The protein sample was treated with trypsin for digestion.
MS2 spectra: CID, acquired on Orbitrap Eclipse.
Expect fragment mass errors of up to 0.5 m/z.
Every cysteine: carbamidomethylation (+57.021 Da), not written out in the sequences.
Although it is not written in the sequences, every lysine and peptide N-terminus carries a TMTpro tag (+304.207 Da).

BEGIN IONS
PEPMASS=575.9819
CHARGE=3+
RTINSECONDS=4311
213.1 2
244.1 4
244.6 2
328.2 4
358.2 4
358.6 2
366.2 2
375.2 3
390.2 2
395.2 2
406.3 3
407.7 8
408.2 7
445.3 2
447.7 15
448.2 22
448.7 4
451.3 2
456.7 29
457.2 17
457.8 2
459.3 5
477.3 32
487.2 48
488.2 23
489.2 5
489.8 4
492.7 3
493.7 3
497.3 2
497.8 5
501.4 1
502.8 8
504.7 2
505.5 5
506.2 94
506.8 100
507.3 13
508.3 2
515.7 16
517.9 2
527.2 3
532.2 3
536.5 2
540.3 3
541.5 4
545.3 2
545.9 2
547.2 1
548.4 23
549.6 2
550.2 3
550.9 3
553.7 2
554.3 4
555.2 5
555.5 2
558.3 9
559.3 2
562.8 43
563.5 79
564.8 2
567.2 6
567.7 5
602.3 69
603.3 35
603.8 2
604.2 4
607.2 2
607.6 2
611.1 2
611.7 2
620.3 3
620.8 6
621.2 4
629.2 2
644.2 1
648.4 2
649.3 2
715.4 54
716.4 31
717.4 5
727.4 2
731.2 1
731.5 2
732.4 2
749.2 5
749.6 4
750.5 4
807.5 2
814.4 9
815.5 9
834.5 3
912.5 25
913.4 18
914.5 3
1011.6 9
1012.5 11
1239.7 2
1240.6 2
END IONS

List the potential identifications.
LTETYVLDPTNR [very high]

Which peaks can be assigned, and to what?
m/z 390.2: y3
m/z 487.2: y4
m/z 244.1: y4++
m/z 602.3: y5
m/z 715.4: y6
m/z 358.2: y6++
m/z 814.4: y7
m/z 407.7: y7++
m/z 648.4: b3
m/z 912.5: b5
m/z 456.7: b5++
m/z 1011.6: b6
m/z 506.8: b6++
m/z 562.8: b7++
m/z 1239.7: b8
m/z 603.3: y5 M+1
m/z 716.4: y6 M+1
m/z 913.4: b5 M+1